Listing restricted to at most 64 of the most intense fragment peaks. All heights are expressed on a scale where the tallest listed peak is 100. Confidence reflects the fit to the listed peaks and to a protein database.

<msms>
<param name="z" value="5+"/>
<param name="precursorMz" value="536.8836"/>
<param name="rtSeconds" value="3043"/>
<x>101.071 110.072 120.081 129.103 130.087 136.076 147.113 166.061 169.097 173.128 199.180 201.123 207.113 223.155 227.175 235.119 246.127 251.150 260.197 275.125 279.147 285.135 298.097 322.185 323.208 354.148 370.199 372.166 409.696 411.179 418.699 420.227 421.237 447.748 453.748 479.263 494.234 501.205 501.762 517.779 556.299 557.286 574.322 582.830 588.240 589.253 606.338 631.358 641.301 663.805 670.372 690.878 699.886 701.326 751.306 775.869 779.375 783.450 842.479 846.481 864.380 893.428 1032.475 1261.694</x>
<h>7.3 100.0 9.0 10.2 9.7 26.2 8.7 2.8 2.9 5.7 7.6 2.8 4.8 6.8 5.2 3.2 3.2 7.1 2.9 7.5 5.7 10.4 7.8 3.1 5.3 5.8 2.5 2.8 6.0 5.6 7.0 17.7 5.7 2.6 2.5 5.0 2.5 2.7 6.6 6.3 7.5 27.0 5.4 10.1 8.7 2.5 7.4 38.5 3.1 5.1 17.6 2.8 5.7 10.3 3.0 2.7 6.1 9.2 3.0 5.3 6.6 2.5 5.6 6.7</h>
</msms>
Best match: LSFHTDYPALHHPPGVQLLHC[Carbamidomethyl]IK [0.99]
Modified residues: carbamidomethylation on C21; Chemical formula: C124H186N34O31S; Share of listed intensity explained: 81%; Protein: Gamma-butyrobetaine dioxygenase (BBOX1, O75936); Measured neutral mass: 2679.382 Da; Residues whose order the peaks leave open: L1-S2, F3-D6, P8-A9, L10-H11, P14-Q17
Explained peaks:
110.07  Imm-H
631.36  y11++
557.29  y4
136.08  Imm-Y
420.23  y3
670.37  y5
285.14  FH internal
701.33  b6
129.10  y1-H2O
582.83  y10++
130.09  y1-NH3
783.45  y6
120.08  Imm-F
147.11  y1
298.10  HC[Carbamidomethyl] internal
199.18  LL-CO internal
556.30  PALHH internal
275.13  HH internal
606.34  y16+++
101.07  Imm-Q
251.15  LH internal
223.16  LH-CO internal
864.38  b7
173.13  a2
699.89  y12++
421.24  y11+++
279.15  y4++
411.18  LHC[Carbamidomethyl] internal
1032.48  b9
574.32  y10-NH3++
227.18  LL internal
479.26  PPGVQ internal
235.12  HP internal
322.19  ALH internal
169.10  PA internal
260.20  y2
372.17  SFH internal
201.12  b2
501.21  FHTD internal
447.75  y7-NH3++

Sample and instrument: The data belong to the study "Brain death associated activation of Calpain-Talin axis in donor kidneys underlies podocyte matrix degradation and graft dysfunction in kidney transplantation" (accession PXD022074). The biological material was derived from Homo sapiens. Recorded for this sample: run type: fraction series; material: kidney cortex biopsy, pooled; fraction: gel slice 15. Enzyme used for proteolysis: trypsin. Which instrument? Q Exactive HF.